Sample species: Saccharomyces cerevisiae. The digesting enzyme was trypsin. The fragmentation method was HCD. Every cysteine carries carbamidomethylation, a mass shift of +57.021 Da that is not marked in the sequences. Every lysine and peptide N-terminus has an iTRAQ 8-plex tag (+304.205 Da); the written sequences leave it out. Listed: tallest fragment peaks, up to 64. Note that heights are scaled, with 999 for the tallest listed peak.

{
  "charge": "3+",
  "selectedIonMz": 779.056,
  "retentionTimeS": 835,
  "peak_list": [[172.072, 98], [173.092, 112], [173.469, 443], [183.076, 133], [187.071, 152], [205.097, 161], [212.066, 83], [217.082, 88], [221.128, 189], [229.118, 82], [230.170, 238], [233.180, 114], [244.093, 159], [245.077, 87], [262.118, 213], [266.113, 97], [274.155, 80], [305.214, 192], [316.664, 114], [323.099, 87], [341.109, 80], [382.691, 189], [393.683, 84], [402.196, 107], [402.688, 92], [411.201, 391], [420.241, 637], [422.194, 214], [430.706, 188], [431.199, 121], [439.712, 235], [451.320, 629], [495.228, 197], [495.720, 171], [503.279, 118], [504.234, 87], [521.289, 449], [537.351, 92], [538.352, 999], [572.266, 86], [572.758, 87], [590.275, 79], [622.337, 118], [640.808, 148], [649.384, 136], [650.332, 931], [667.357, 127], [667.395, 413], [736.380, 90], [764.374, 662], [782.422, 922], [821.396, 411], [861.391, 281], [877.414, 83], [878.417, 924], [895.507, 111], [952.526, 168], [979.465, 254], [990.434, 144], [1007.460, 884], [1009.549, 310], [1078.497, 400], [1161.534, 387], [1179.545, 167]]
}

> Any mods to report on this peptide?
Nope.

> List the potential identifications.
DTENGGEATFGGIDESK (secure)

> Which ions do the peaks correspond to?
y2 (538.352); b3 (650.332); b6 (878.417); y4 (782.422); b7 (1007.460); b4 (764.374); b1 (420.241); y1 (451.320); b2 (521.289); y3 (667.395); b5 (821.396); b8 (1078.497); b9-H2O (1161.534); y7 (1009.549); b6-NH3 (861.391); a7 (979.465); int FGG (262.118); intact tag (305.214); y6 (952.526); b9 (1179.545); int FG (205.097); int EN (244.093); int GE (187.071); b7-NH3 (990.434); y3-H2O (649.384); a3 (622.337); b2-H2O (503.279); int AT (173.092); y5 (895.507); int NG (172.072); a4 (736.380); int ES (217.082); int DE (245.077); int ID (229.118)